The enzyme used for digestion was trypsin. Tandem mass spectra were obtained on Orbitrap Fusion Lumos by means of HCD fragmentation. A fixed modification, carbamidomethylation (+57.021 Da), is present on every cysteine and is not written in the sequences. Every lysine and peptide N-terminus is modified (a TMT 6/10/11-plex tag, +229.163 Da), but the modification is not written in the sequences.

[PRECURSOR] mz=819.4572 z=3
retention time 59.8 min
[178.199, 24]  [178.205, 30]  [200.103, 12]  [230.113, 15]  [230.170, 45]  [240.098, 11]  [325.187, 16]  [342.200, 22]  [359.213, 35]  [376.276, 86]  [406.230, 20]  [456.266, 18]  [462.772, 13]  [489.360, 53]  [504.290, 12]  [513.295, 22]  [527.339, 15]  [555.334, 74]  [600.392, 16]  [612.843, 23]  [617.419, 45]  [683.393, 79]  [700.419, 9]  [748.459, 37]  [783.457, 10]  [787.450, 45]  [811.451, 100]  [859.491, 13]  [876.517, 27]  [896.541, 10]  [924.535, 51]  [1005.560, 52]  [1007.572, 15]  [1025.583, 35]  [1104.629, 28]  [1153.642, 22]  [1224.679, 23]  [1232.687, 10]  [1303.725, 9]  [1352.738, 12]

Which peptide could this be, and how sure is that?
EPVQQLTQAQVEQMQLK - very high, 99%

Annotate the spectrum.
376.276 y1
489.360 y2
617.419 y3
748.459 y4
876.517 y5
1005.560 y6
1104.629 y7
1232.687 y8
1303.725 y9
359.213 b1
456.266 b2
555.334 b3
683.393 b4
811.451 b5
924.535 b6
1025.583 b7
1153.642 b8
1224.679 b9
1352.738 b10
600.392 y3-NH3
859.491 y5-NH3
1007.572 b7-H2O
527.339 a3
783.457 a5
896.541 a6
200.103 QA internal
230.113 TQ internal
325.187 PVQ internal
230.170 intact tag

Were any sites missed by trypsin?
No missed sites.

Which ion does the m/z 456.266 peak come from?
m/z 456.266 is identified as b2, representing the first 2 residues (EP), charge 1+.

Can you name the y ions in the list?
y1, y2, y3, y4, y5, y6, y7, y8 and y9.

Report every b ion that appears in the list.
b1, b2, b3, b4, b5, b6, b7, b8, b9 and b10.